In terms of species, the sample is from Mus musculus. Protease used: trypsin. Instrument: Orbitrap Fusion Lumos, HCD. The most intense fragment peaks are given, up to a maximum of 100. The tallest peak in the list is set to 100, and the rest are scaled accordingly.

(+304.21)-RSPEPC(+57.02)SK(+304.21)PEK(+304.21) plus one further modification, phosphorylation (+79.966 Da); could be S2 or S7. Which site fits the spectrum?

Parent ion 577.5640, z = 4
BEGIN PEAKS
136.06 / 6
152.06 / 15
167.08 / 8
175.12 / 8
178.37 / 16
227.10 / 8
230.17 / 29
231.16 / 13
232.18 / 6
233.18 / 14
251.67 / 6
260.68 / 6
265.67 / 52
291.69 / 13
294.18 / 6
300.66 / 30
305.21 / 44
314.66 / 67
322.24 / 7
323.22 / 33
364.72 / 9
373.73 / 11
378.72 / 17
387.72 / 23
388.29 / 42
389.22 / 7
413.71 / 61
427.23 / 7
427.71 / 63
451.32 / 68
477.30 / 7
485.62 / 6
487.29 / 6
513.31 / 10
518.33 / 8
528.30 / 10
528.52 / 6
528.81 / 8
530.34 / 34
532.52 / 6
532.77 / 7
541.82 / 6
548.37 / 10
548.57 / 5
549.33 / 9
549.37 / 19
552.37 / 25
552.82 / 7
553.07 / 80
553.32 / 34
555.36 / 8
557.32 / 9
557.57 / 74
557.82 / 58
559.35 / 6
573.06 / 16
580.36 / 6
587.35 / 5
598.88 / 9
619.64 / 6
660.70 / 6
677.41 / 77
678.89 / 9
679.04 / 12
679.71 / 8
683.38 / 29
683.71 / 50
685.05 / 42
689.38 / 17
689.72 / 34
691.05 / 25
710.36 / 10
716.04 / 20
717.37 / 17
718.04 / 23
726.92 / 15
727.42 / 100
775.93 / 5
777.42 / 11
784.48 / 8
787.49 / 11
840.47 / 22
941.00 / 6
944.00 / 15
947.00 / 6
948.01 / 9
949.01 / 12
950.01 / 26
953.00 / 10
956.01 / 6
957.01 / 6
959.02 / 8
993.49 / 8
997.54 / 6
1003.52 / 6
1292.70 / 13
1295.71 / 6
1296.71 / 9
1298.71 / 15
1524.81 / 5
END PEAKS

So it is S2: (+304.21)-RS(+79.97)PEPC(+57.02)SK(+304.21)PEK(+304.21). Supporting ion data: b2^2 at 314.66, b4^2 at 427.71 and y7^2 at 727.42. Fit: S2, not S7.

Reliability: 99%
Interpreted peaks: y1 = 451.32; y2 = 580.36; y3 = 677.41; y4^2 = 555.36; y5^2 = 598.88; y6^2 = 678.89; y7^2 = 727.42; y8^3 = 528.30; y9^2 = 840.47; b1^2 = 231.16; b2^2 = 314.66; b4^2 = 427.71; b10^3 = 619.64; b2-H3PO4 = 530.34; b2-H3PO4^2 = 265.67; b4-H3PO4^2 = 378.72; precursor-H3PO4^4 = 553.07; precursor-H2O^4 = 573.06; internal PC(+57.02)SK(+304.21) = 777.42; internal PEPC(+57.02)SK(+304.21) = 1003.52; tag ion = 305.21; precursor-H3PO4^4 13C = 553.32